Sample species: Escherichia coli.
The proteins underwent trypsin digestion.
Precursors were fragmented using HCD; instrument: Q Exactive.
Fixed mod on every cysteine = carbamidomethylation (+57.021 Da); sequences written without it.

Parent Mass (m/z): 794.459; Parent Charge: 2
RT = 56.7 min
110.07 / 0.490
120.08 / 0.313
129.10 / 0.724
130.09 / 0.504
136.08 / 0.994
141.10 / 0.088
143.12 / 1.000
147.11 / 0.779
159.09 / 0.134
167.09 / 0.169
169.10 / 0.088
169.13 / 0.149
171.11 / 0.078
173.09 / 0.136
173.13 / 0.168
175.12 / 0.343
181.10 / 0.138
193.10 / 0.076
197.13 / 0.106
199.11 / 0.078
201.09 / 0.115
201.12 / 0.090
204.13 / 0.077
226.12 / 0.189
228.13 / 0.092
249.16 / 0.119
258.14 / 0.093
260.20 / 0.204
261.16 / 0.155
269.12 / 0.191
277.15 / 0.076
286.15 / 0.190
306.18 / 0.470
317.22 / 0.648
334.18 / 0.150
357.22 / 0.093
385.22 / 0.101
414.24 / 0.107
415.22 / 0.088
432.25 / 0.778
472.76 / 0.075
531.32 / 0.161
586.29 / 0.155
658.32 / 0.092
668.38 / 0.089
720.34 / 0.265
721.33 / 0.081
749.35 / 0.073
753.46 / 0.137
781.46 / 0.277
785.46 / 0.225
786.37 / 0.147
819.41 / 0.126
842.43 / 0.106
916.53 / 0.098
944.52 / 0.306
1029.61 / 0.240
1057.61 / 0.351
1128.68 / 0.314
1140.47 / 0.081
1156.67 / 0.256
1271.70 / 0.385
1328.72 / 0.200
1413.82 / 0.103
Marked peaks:
y1-H2O+ 129.10
y1-NH3+ 130.09
imm Y 136.08
int GI-CO 143.12
y1+ 147.11
int VP-CO 169.13
int GI 171.11
int SI-CO 173.13
int VP 197.13
int SI 201.12
int IY-CO 249.16
y2+ 260.20
b2-NH3+ 269.12
int IY 277.15
b2+ 286.15
y3+ 317.22
b3+ 385.22
y4-H2O+ 414.24
y4-NH3+ 415.22
y4+ 432.25
b8++ 472.76
y5+ 531.32
b6+ 668.38
a7+ 753.46
b7+ 781.46
precursor-H2O++ 785.46
a8+ 916.53
b8+ 944.52
a9+ 1029.61
b9+ 1057.61
a10+ 1128.68
b10+ 1156.67
b11+ 1271.70
b12+ 1328.72
Ranked matches:
#1 ERVPVSIYLVN[Deamidated]GIK (almost certain)
Mods: deamidation on N11; Formula: C73H122N18O21; Explained intensity: 68%; Protein match: RNA-binding protein Hfq (hfq, P0A6X5); Location: 18-31; Organism: Escherichia coli; Observed mass: 1586.903 Da